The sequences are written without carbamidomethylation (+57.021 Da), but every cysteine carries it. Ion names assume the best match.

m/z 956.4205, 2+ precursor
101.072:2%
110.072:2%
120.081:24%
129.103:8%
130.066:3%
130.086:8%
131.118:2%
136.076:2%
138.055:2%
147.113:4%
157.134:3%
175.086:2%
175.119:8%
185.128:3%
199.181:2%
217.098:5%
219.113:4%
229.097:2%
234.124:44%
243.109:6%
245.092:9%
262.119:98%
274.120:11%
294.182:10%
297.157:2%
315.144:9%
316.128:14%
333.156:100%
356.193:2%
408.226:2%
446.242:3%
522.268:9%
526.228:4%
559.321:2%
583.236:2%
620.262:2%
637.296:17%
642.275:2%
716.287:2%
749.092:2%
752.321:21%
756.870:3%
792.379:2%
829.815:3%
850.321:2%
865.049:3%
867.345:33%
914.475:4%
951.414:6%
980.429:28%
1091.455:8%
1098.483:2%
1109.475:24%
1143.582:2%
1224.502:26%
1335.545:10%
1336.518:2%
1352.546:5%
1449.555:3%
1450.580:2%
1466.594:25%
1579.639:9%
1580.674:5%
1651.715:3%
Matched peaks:
147.113,y1 +K
294.182,y2 +F
408.226,y3 +N
522.268,y4 +N
637.296,y5 +D
752.321,y6 +D
867.345,y7 +D
980.429,y8 +L
1109.475,y9 +E
1224.502,y10 +D
1352.546,y11 +Q
1466.594,y12 +N
262.119,b2 +NF
333.156,b3 +A
446.242,b4 +L
129.103,y1-H2O
130.086,y1-NH3
620.262,y5-NH3
850.321,y7-NH3
1091.455,y9-H2O
1335.545,y11-NH3
245.092,b2-NH3
315.144,b3-H2O
316.128,b3-NH3
234.124,a2
157.134,int AL-CO
185.128,int AL
219.113,int FA
243.109,int NQ
356.193,int LNQ
101.072,Q immonium
120.081,F immonium
Top candidate: NFALNQDELDDDNNFK (99%)
Elemental formula: C81H118N22O32
Error: -0.9 ppm
Intensity explained: 85%
Bond coverage: 14 of 15
Measured neutral mass: 1910.826 Da
Stretches of unproven order: N1-F2

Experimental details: The sample was sourced from Trypanosoma brucei. The sample: material: cells; time: bloodstream form. The proteins underwent trypsin digestion. Instrument used: Q Exactive. Note that fragments of known charge are reported as if singly charged.